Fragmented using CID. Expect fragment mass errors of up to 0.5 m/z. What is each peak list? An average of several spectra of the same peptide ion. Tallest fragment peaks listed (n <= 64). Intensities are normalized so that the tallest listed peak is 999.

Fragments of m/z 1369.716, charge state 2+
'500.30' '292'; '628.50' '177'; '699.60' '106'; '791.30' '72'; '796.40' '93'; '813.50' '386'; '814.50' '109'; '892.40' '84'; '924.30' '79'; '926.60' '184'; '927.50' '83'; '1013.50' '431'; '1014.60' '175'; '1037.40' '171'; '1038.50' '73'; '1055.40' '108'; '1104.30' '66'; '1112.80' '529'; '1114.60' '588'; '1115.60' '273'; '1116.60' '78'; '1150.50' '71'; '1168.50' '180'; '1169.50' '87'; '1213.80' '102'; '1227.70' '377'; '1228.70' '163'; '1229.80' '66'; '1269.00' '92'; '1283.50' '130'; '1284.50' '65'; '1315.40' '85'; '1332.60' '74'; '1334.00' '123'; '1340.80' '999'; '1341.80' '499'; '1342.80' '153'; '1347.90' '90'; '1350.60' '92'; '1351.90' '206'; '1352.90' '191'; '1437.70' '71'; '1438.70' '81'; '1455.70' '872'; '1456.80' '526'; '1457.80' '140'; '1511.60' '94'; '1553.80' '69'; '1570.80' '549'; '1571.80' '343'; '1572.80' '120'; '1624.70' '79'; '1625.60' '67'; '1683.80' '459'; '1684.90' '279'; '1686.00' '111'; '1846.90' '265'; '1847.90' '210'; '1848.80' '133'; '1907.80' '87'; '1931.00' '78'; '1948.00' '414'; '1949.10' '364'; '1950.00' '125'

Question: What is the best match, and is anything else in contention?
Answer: ALQSDYITYIDDLLTSINAKPDLR
Confidence: high, 99%

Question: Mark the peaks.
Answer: {"y4": 500.30, "y5": 628.50, "y6": 699.60, "b7": 791.30, "y7-NH3": 796.40, "y7": 813.50, "y7 13C": 814.50, "b8": 892.40, "y16++": 924.30, "y8": 926.60, "y8 13C": 927.50, "y9": 1013.50, "y9 13C": 1014.60, "b9-H2O": 1037.40, "b9": 1055.40, "y19++": 1112.80, "y10": 1114.60, "y10 13C": 1115.60, "b10-H2O": 1150.50, "b10": 1168.50, "b10 13C": 1169.50, "y21++": 1213.80, "y11": 1227.70, "y11 13C": 1228.70, "b11": 1283.50, "b11 13C": 1284.50, "y12": 1340.80, "y12 13C": 1341.80, "y13-H2O": 1437.70, "y13-NH3": 1438.70, "y13": 1455.70, "y13 13C": 1456.80, "b13": 1511.60, "y14-NH3": 1553.80, "y14": 1570.80, "y14 13C": 1571.80, "b14": 1624.70, "b14 13C": 1625.60, "y15": 1683.80, "y15 13C": 1684.90, "y16": 1846.90, "y16 13C": 1847.90, "b17-H2O": 1907.80, "y17-NH3": 1931.00, "y17": 1948.00, "y17 13C": 1949.10}

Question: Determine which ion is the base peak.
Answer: Peak at m/z 1340.80, assigned y12: the last 12 residues (LLTSINAKPDLR), charge 1+.

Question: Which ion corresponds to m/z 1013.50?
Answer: Ion: y9. m/z: 1013.50. Corresponds to the last 9 residues (SINAKPDLR), charge 1+.